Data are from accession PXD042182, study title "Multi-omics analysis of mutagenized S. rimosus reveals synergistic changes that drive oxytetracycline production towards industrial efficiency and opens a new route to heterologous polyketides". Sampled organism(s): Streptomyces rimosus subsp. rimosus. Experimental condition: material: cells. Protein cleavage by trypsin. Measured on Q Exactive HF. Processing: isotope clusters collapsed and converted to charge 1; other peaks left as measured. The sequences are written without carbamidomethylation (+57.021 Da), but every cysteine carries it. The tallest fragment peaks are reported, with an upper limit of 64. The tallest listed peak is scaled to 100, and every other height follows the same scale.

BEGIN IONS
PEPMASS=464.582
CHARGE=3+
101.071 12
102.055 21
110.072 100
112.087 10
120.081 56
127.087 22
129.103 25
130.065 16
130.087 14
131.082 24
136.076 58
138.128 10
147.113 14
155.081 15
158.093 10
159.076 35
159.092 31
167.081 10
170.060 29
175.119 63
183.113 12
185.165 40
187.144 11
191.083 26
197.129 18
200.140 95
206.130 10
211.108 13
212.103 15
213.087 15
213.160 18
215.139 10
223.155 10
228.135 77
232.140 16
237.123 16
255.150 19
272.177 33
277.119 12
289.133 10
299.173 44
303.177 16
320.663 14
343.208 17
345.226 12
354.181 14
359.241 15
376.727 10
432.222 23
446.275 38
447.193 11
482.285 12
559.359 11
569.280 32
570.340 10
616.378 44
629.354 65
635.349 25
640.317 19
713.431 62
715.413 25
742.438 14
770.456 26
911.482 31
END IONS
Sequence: IVAYDPYVQPAR, probability 90%
Formula: C65H98N16O18 | Monoisotopic mass: 1390.7245 Da | Bonds covered: 4 of 11 | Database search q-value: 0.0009 | Residues whose order the peaks leave open: I1-V2, A3-Y7, V8-Q9, P10-A11
Peak identities: Imm-Q (101.07), Imm-R-NH3 (112.09), Imm-Y (136.08), y1-NH3 (158.09), y1 (175.12), a2 (185.17), b2 (213.16), y3 (343.21), y5 (570.34)